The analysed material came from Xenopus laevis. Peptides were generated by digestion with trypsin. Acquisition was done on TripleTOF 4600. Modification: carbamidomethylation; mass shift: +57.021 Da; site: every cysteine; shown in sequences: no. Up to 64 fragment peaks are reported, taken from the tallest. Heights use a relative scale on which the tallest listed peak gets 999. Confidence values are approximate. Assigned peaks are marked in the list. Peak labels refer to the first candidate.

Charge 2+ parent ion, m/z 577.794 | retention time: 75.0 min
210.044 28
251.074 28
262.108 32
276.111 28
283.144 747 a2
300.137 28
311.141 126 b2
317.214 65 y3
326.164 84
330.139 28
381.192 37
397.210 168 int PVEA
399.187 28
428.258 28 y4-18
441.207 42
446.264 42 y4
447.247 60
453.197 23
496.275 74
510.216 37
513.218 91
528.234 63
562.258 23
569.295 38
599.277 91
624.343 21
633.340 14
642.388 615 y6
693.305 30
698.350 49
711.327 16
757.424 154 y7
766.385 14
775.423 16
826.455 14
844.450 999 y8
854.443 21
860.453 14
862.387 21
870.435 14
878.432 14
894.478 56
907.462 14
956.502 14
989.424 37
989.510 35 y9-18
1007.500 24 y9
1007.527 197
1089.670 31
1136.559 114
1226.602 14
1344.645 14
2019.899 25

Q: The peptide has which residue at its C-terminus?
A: Lysine, K.

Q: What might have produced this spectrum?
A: FYSDPVEAVK, probability 0.99

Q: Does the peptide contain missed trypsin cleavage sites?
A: There are none.

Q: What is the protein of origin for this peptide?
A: Succinyl-CoA:3-ketoacid-coenzyme A transferase (oxct1.L, Q6PCE5), residues 52 to 61 (not unique: other genes encoding it, 4).

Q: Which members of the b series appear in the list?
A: b2.